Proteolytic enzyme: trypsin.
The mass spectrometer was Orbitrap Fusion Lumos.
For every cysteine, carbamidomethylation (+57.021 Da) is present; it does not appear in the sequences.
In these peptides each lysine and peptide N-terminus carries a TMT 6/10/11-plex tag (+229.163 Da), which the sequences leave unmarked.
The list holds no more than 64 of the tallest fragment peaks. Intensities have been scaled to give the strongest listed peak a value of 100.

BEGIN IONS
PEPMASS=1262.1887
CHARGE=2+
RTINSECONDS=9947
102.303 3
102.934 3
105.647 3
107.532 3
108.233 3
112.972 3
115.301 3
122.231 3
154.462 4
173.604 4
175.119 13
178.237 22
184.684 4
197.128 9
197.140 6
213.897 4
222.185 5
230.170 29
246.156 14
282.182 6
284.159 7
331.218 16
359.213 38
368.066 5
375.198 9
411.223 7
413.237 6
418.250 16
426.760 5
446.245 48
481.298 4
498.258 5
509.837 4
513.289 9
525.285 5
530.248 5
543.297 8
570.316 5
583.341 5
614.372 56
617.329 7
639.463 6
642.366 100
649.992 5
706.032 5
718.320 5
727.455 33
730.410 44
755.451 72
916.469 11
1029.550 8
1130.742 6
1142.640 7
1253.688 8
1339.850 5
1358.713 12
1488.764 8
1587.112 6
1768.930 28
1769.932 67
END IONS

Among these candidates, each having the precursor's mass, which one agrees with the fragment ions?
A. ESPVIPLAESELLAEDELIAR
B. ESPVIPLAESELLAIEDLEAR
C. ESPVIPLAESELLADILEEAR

Best fit: C
Looking at matched b and y ions, we get 12 for A, 13 for B and 15 for C.

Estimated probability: 99%
What each peak is: 175.119 (y1), 197.128 (internal PV), 230.170 (cleaved tag), 246.156 (y2), 282.182 (internal PLA), 284.159 (internal SPV), 331.218 (a1), 359.213 (b1), 375.198 (y3), 411.223 (internal PLAE), 413.237 (internal LLAD), 418.250 (a2), 446.245 (b2), 498.258 (internal PLAES), 525.285 (b3-H2O), 543.297 (b3), 614.372 (a4), 617.329 (y5), 642.366 (b4), 727.455 (a5), 730.410 (y6), 755.451 (b5), 916.469 (y8), 1029.550 (y9), 1142.640 (y10), 1253.688 (p-NH3++), 1358.713 (y12), 1768.930 (y16)